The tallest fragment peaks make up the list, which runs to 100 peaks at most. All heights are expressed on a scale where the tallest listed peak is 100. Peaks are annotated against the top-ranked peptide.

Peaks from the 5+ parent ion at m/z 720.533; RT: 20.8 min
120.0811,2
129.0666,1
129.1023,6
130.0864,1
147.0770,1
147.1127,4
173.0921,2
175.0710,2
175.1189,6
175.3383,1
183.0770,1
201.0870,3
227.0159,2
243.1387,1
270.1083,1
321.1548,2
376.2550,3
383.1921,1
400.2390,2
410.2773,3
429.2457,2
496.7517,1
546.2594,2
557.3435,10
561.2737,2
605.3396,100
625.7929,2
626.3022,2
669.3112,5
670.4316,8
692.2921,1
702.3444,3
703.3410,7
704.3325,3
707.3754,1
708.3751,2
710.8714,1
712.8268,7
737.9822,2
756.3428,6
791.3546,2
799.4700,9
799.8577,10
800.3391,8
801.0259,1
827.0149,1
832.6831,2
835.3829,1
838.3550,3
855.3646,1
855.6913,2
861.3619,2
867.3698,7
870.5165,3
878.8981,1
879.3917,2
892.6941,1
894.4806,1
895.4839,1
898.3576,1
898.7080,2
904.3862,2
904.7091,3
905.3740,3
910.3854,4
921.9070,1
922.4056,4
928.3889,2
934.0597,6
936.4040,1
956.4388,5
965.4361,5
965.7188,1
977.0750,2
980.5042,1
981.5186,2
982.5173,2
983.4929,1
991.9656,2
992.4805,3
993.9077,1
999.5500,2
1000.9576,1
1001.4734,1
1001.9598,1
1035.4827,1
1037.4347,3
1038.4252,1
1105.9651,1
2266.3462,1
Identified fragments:
* 147.1127 = y1 +K
* 376.2550 = y3 +TK
* 496.7517 = y8^2
* 561.2737 = y9^2 +E
* 625.7929 = y10^2 +E
* 669.3112 = y11^2 +S
* 712.8268 = y12^2 +S
* 756.3428 = y13^2 +S
* 799.8577 = y14^2 +S
* 835.3829 = y15^2 +A
* 878.8981 = y16^2 +S
* 936.4040 = y17^2 +D
* 993.9077 = y18^2 +D
* 1037.4347 = y19^2 +S
* 1105.9651 = y20^2 +H
* 800.3391 = y22^3 +TS
* 838.3550 = y23^3 +N
* 867.3698 = y24^3 +S
* 910.3854 = y25^3 +E
* 934.0597 = y26^3 +A
* 977.0750 = y27^3 +E
* 410.2773 = b4
* 557.3435 = b5 +F
* 670.4316 = b6 +L
* 799.4700 = b7 +E
* 400.2390 = b7^2
* 870.5165 = b8 +A
* 999.5500 = b9 +E
* 965.4361 = b18^2
* 1000.9576 = b19^2 +A
* 129.1023 = y1-H2O
* 130.0864 = y1-NH3
* 791.3546 = y14-NH3^2
* 982.5173 = b9-NH3
* 956.4388 = b18-H2O^2
* 991.9656 = b19-H2O^2
* 1035.4827 = b20-H2O^2
* 147.0770 = int. SS-CO
* 173.0921 = int. EA-CO
* 175.0710 = int. SS
* 183.0770 = int. EA-H2O
* 201.0870 = int. EA
* 429.2457 = int. PALF
* 120.0811 = imm(F)
Call: KPALFLEAESNTSHSDDSASSSSEESEERDTKK
Chance of being right: 99%
Calculated mass: 3597.6191 Da; Explained intensity: 46%; From protein: Uncharacterized protein NKAPD1 (NKAPD1, Q6ZUT1); Taxon: Homo sapiens; Order not fixed by the main ion series: K1-L4, T12-S13, S26-D30, T31-K32

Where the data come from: organism=Homo sapiens. Cleaved with trypsin. MS2 spectra: HCD, acquired on Orbitrap Exploris 480.